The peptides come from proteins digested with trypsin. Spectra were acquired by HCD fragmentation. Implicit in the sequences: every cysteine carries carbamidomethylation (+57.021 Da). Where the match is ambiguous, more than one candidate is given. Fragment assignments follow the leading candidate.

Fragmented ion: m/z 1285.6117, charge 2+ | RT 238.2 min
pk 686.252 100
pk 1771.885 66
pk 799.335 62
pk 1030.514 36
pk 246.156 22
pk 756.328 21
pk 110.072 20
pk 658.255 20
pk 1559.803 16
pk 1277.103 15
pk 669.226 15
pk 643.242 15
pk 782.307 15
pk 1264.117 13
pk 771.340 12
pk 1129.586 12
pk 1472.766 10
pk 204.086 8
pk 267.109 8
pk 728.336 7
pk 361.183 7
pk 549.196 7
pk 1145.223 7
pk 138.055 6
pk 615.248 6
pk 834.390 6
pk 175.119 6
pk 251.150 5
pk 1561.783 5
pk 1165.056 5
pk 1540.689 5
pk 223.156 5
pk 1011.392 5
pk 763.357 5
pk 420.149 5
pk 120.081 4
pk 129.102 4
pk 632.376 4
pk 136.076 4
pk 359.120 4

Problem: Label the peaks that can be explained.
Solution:
110.072 → imm(H)
120.081 → imm(F)
175.119 → y(1)
223.156 → int HI-CO
246.156 → y(2)
251.150 → int HI
267.109 → int EH
359.120 → int NDE
361.183 → y(3)
420.149 → b(3)
549.196 → b(4)
658.255 → a(5)
669.226 → b(5)-NH3
686.252 → b(5)
763.357 → y(7)
771.340 → a(6)
782.307 → b(6)-NH3
799.335 → b(6)
834.390 → y(8)
1030.514 → y(10)
1129.586 → y(11)
1277.103 → p-NH3++
1472.766 → y(14)
1540.689 → b(13)
1559.803 → y(15)
1771.885 → y(17)

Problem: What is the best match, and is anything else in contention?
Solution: [Carbamyl]-FNDEHIPDSPFVVPVASLSDDAR (confidence 99%)

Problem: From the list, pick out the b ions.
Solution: b3, b4, b5, b6 and b13.

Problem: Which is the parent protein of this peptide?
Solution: Filamin-C (FLNC, Q14315), residues 2387 to 2409.

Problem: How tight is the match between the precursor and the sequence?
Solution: Calculation gives m/z 1285.6115, hence an error of +0.1 ppm.

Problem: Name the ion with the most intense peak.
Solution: At m/z 686.252 the ion is b(5), which denotes the first 5 residues (FNDEH), charge 1+.